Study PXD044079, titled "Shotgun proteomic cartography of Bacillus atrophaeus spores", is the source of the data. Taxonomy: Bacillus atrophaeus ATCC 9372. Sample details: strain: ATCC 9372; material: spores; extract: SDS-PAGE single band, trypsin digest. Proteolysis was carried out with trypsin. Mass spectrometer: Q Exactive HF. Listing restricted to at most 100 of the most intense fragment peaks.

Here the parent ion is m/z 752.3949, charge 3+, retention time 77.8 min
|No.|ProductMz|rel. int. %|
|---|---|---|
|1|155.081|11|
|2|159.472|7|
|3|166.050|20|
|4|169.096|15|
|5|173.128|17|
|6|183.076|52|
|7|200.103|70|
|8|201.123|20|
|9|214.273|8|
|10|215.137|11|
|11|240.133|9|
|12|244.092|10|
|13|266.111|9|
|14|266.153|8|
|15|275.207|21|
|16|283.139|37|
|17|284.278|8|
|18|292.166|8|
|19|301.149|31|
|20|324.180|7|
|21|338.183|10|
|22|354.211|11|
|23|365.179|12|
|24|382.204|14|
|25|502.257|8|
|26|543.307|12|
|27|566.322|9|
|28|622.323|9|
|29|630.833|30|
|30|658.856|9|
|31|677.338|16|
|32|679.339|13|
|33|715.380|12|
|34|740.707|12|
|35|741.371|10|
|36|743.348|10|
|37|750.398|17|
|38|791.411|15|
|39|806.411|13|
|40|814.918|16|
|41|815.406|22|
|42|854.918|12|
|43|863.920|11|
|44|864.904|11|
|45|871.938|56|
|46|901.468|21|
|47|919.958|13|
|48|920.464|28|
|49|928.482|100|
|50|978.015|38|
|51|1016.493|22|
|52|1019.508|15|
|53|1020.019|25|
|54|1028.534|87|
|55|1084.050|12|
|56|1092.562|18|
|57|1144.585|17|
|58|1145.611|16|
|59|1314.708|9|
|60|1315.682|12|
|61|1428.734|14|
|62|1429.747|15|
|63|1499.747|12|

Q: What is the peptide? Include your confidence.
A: {"AQTVINEANGLKDYVNSYKK": "secure, 99%"}

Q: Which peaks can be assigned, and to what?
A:
173.128,internal TV-CO
183.076,b2-NH3+
200.103,b2+
201.123,internal TV
244.092,internal NE
275.207,y2+
283.139,b3-H2O+
292.166,internal YK
301.149,b3+
382.204,b4-H2O+
622.323,y5-NH3+
750.398,y13++
806.411,y14-NH3++
814.918,y14++
871.938,y15++
901.468,y7+
919.958,y16-NH3++
928.482,y16++
978.015,y17++
1016.493,y8+
1020.019,y18-NH3++
1028.534,y18++
1084.050,y19-NH3++
1092.562,y19++
1144.585,y9+
1314.708,y11+
1428.734,y12+
1429.747,y12+ iso1
1499.747,b14-H2O+

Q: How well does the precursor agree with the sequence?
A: By calculation the m/z is 752.3937, which means an error of +1.6 ppm.

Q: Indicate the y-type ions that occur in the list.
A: y2, y7, y8, y9, y11, y12, y13, y14, y15, y16, y17, y18 and y19.

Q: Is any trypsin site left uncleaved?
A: The enzyme failed to cut after K12 and K19, giving a count of 2.

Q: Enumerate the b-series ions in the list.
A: b2 and b3.